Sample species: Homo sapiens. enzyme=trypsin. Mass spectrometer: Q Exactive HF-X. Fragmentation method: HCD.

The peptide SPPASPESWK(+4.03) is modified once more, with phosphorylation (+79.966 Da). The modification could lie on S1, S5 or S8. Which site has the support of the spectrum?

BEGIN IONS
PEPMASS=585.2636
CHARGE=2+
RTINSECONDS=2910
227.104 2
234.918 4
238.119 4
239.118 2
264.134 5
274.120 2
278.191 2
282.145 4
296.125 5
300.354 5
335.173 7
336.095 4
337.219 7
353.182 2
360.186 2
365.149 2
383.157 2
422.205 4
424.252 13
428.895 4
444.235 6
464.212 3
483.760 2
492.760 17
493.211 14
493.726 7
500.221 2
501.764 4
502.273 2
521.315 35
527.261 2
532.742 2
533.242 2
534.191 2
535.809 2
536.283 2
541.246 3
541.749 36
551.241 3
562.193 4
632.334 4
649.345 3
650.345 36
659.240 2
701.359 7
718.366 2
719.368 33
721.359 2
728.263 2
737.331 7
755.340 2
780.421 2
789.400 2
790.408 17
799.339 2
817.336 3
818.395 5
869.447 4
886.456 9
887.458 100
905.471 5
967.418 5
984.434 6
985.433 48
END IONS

The modified residue is S5: SPPAS(+79.97)PESWK(+4.03). The site that agrees with y3 at 424.252 and y5 at 650.345 is S5 and not S8. Fits S5, not S1: y8^2 at 493.211, y9^2 at 541.749 and y8 at 985.433.

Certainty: near certain, 99%
What each peak is: PE internal at 227.10, b3-18 at 264.13, SW internal at 274.12, b3 at 282.15, b4-18 at 335.17, PAS(+79.97) internal at 336.10, y2 at 337.22, b4 at 353.18, y6-98^2 at 360.19, b5-98 at 422.21, y3 at 424.25, y8-98^2 at 444.24, y9-98^2 at 492.76, y8^2 at 493.21, y9-18^2 at 532.74, y9-17^2 at 533.24, p-98^2 at 536.28, y9^2 at 541.75, PAS(+79.97)PE internal at 562.19, y5-18 at 632.33, y5 at 650.35, PPAS(+79.97)PE internal at 659.24, y6-98 at 719.37, b7-18 at 728.26, y7-98 at 790.41, y6-18 at 799.34, y6 at 817.34, y8-98 at 887.46, y8-18 at 967.42, y8 at 985.43